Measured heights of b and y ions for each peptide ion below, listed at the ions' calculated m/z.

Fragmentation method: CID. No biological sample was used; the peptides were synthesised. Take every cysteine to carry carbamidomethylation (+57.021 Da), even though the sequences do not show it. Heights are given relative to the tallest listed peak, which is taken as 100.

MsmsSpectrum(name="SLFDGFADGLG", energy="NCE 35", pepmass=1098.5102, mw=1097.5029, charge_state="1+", peaks={463.219: (1, "b4"), 520.240: (2, "b5"), 579.277: (2, "y6"), 636.299: (6, "y7"), 667.309: (10, "b6"), 738.346: (11, "b7"), 751.326: (5, "y8"), 853.373: (15, "b8"), 898.394: (9, "y9"), 910.394: (13, "b9"), 1023.478: (100, "b10")})

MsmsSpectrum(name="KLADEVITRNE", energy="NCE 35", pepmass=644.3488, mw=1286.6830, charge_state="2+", peaks={242.186: (7, "b2"), 262.103: (7, "y2"), 313.223: (7, "b3"), 316.672: (9, "y5 2+"), 385.226: (5, "b7 2+"), 418.204: (23, "y3"), 428.250: (27, "b4"), 430.727: (2, "y7 2+"), 513.801: (64, "b9 2+"), 519.252: (30, "y4"), 557.293: (11, "b5"), 570.822: (100, "b10 2+"), 580.301: (36, "y10 2+"), 632.336: (45, "y5"), 656.361: (7, "b6"), 731.405: (39, "y6"), 769.445: (23, "b7"), 860.447: (84, "y7"), 870.493: (7, "b8"), 975.474: (32, "y8"), 1026.594: (7, "b9"), 1046.511: (89, "y9"), 1159.595: (30, "y10")})

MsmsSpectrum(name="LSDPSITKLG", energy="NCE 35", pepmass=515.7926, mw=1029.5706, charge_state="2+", peaks={189.123: (7, "y2"), 201.123: (12, "b2"), 309.695: (1, "y6 2+"), 316.150: (26, "b3"), 317.218: (13, "y3"), 358.221: (17, "y7 2+"), 413.203: (5, "b4"), 415.735: (40, "y8 2+"), 418.266: (24, "y4"), 421.735: (4, "b8 2+"), 459.251: (5, "y9 2+"), 478.277: (49, "b9 2+"), 500.235: (4, "b5"), 531.350: (5, "y5"), 613.319: (15, "b6"), 618.382: (8, "y6"), 714.367: (10, "b7"), 715.435: (100, "y7"), 830.462: (37, "y8"), 842.462: (19, "b8"), 917.494: (9, "y9")})

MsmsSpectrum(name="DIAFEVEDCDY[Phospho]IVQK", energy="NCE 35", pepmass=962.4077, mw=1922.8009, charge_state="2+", peaks={275.171: (6, "y2"), 300.155: (5, "b3"), 374.240: (16, "y3"), 447.224: (3, "b4"), 487.324: (14, "y4"), 503.209: (5, "y7 2+"), 560.723: (3, "y8 2+"), 576.266: (18, "b5"), 625.244: (4, "y9 2+"), 675.335: (45, "b6"), 730.354: (18, "y5"), 739.299: (7, "y11 2+"), 804.377: (27, "b7"), 812.834: (40, "y12 2+"), 845.380: (32, "y6"), 848.352: (69, "y13 2+"), 919.404: (100, "b8"), 1005.411: (12, "y7"), 1079.435: (10, "b9"), 1120.438: (65, "y8"), 1194.462: (13, "b10"), 1249.481: (62, "y9"), 1348.549: (48, "y10"), 1437.492: (19, "b11"), 1477.592: (19, "y11"), 1550.576: (28, "b12"), 1624.660: (3, "y12"), 1649.644: (25, "b13"), 1695.697: (2, "y13"), 1777.703: (20, "b14")})

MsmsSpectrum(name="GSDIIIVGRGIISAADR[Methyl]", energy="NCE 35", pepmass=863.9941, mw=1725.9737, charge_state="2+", peaks={373.172: (4, "b4"), 446.236: (1, "y4"), 486.256: (5, "b5"), 515.294: (2, "y10 2+"), 533.268: (4, "y5"), 564.828: (2, "y11 2+"), 599.340: (4, "b6"), 621.370: (3, "y12 2+"), 646.352: (4, "y6"), 677.912: (2, "y13 2+"), 698.408: (1, "b7"), 734.454: (100, "y14 2+"), 759.436: (2, "y7"), 791.967: (8, "y15 2+"), 816.457: (14, "y8"), 835.483: (6, "y16 2+"), 911.531: (8, "b9"), 968.552: (1, "b10"), 1081.636: (5, "b11"), 1194.720: (7, "b12"), 1281.753: (3, "b13"), 1352.790: (2, "b14"), 1423.827: (3, "b15"), 1538.854: (48, "b16")})